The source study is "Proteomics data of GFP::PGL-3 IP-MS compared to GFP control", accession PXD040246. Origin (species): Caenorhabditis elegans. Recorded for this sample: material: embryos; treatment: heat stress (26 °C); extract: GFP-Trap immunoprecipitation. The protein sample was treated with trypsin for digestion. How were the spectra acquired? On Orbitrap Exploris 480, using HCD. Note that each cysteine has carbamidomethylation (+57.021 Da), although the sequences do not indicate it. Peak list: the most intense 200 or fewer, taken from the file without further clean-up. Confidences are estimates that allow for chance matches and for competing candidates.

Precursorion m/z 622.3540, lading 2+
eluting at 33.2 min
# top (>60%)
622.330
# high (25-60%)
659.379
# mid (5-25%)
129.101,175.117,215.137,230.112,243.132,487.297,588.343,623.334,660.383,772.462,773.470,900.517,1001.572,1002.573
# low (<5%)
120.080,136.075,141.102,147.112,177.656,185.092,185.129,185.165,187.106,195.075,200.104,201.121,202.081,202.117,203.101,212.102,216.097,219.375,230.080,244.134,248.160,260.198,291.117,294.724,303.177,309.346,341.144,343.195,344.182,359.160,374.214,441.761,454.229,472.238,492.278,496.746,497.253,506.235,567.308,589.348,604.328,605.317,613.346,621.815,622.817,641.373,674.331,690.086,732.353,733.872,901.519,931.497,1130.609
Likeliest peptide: IETQIATLAQR (0.99)
Mods: none
Error: +0.2 ppm
Matched intensity: 55%
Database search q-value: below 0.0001
Organism: Caenorhabditis elegans
Residues whose order the peaks leave open: none
Annotation: {"175.117": "y1", "185.129": "int(IA)", "200.104": "int(AQ)", "202.117": "int(TQ-CO)", "212.102": "int(TQ-H2O)", "215.137": "a2", "230.112": "int(TQ)", "243.132": "b2", "244.134": "b2 isotope", "303.177": "y2", "343.195": "int(TQI)", "344.182": "b3", "374.214": "y3", "441.761": "y8-H2O²⁺", "454.229": "b4-H2O", "472.238": "b4", "487.297": "y4", "492.278": "y9-H2O²⁺", "567.308": "b5-H2O", "588.343": "y5", "589.348": "y5 isotope", "613.346": "precursor-H2O²⁺", "641.373": "y6-H2O", "659.379": "y6", "660.383": "y6 isotope", "772.462": "y7", "773.470": "y7 isotope", "900.517": "y8", "901.519": "y8 isotope", "1001.572": "y9", "1002.573": "y9 isotope", "1130.609": "y10"}